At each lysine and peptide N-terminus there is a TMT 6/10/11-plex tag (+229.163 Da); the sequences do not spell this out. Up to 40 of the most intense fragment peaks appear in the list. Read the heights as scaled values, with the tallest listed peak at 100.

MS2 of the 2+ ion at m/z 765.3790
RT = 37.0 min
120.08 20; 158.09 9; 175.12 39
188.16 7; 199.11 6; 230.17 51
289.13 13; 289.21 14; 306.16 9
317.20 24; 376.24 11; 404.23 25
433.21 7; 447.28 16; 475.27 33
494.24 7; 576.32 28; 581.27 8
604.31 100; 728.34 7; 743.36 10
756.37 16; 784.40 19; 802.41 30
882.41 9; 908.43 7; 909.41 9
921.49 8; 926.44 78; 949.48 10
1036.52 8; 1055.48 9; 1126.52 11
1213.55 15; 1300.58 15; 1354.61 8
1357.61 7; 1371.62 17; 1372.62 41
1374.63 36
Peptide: SSAEPTFSSTMR 99%
Mods: only the fixed ones
Formula: C61[13C]4H105N16[15N]O23S
Error: +2.6 ppm
Intensity explained: 81%
Bonds covered: 9 of 11
Taxon: Drosophila melanogaster
Precursor neutral mass: 1528.743 Da
Order not fixed by the main ion series: P5-T6, S9-T10
Fragment annotation: [(120.08, "imm F"), (158.09, "y1-17"), (175.12, "y1"), (199.11, "PT internal"), (230.17, "cleaved tag"), (289.13, "y2-17"), (289.21, "a1"), (306.16, "y2"), (317.20, "b1"), (376.24, "a2"), (404.23, "b2"), (433.21, "PTFS internal"), (447.28, "a3"), (475.27, "b3"), (494.24, "y4"), (576.32, "a4"), (581.27, "y5"), (604.31, "b4"), (728.34, "y6"), (756.37, "p-18^2"), (784.40, "b6-18"), (802.41, "b6"), (908.43, "y8-18"), (909.41, "y8-17"), (921.49, "a7"), (926.44, "y8"), (949.48, "b7"), (1036.52, "b8"), (1055.48, "y9"), (1126.52, "y10"), (1213.55, "y11")]

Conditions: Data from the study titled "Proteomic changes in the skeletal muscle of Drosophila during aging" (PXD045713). Species of origin: Drosophila melanogaster. The sample: run type: fraction series; strain: w1118; material: thorax (skeletal muscle), male; mixed conditions: age 1 week and 8 weeks; fraction: 9. The proteins underwent trypsin digestion. Instrument: Orbitrap Fusion, HCD.